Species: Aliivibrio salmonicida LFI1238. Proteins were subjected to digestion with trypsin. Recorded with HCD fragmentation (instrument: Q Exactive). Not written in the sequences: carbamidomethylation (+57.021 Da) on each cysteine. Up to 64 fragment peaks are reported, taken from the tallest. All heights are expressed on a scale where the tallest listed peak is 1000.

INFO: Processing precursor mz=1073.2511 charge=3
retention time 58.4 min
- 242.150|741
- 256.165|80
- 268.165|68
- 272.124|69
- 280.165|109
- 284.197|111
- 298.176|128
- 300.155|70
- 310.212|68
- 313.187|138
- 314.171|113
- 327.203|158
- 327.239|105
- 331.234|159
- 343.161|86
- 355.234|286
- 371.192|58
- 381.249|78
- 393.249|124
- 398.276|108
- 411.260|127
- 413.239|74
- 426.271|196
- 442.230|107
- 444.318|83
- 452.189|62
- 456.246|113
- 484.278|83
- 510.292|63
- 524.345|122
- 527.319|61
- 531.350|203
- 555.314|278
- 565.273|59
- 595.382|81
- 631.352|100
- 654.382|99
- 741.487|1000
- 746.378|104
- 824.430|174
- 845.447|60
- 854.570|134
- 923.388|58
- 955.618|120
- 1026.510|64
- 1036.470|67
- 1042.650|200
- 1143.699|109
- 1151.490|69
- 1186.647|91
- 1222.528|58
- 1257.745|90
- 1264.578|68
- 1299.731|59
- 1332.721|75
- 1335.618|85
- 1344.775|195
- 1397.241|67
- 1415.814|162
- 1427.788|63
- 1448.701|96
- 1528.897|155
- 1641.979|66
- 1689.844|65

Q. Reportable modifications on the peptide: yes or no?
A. No, there is none to report.

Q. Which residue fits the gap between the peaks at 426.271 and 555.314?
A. It works out to 129.043, which fits glutamate (E) (residue mass 129.043).

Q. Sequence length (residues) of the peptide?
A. Residue count: 31.

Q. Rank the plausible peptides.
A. AAVLAEVENEVNEHAILASNTSTIPISLLAK - 99%

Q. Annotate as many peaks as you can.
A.
242.150	b3
280.165	PIS-H2O internal
284.197	AVL internal
298.176	PIS internal
300.155	AEV internal
314.171	LAE internal
327.239	a4
331.234	y3
343.161	VEN internal
355.234	b4
398.276	a5
411.260	IPIS internal
413.239	VLAE internal
426.271	b5
444.318	y4
452.189	NEHA internal
524.345	PISLL internal
527.319	a6
531.350	y5
555.314	b6
595.382	PISLLA internal
654.382	b7
741.487	y7
854.570	y8
955.618	y9
1026.510	b10
1042.650	y10
1143.699	y11
1257.745	y12
1344.775	y13
1415.814	y14
1528.897	y15
1641.979	y16
1689.844	b16

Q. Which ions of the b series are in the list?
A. b3, b4, b5, b6, b7, b10 and b16.

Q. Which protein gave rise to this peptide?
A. Fatty acid oxidation complex subunit alpha (fadB, B6EGU2), residues 408 to 438.